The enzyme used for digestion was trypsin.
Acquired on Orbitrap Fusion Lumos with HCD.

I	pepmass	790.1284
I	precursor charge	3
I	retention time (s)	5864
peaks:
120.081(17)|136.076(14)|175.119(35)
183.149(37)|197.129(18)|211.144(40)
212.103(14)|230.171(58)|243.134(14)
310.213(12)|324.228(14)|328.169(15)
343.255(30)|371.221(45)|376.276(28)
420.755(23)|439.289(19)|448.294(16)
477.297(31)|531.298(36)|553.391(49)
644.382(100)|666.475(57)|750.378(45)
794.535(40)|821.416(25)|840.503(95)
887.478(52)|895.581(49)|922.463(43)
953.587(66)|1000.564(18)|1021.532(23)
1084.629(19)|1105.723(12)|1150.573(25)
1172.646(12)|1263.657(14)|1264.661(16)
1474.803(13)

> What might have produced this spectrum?
  [TMT6plex]-LPLLQTPLLEVTAPTVYDR - 99%

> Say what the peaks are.
175.119 y1
750.378 y6
821.416 y7
922.463 y8
1021.532 y9
1150.573 y10
1263.657 y11
343.255 b1
553.391 b3
666.475 b4
794.535 b5
895.581 b6
1105.723 b8
324.228 internal PLL
136.076 immonium Y
230.171 whole tag
1264.661 y11+i

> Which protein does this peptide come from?
MscS Mechanosensitive ion channel (Synpcc7942_0610, Q8VPU8), residues 73 to 91; it is shared, with other genes numbering 1.